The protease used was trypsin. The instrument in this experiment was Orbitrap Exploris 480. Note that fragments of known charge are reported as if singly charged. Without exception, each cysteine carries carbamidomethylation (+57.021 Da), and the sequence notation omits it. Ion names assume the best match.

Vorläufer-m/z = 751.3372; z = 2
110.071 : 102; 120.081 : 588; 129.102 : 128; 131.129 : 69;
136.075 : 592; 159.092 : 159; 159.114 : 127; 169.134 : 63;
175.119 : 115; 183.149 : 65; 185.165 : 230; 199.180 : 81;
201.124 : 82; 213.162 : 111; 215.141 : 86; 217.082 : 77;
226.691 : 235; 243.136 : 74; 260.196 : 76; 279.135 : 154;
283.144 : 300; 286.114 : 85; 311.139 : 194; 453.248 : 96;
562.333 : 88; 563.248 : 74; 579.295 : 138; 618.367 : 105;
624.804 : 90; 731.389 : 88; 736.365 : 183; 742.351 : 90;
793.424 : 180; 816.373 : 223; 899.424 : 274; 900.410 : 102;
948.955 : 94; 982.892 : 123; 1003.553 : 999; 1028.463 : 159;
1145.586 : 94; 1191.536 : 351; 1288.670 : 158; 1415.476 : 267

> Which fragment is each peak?
ion	m/z
y1	175.12
y6	736.37
y7	899.42
y8	1028.46
y9	1191.54
b2	311.14
a2	283.14
imm F	120.08
imm Y	136.08

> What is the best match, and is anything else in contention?
1) YFYEYGFDELR (0.99)

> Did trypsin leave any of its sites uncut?
It has none.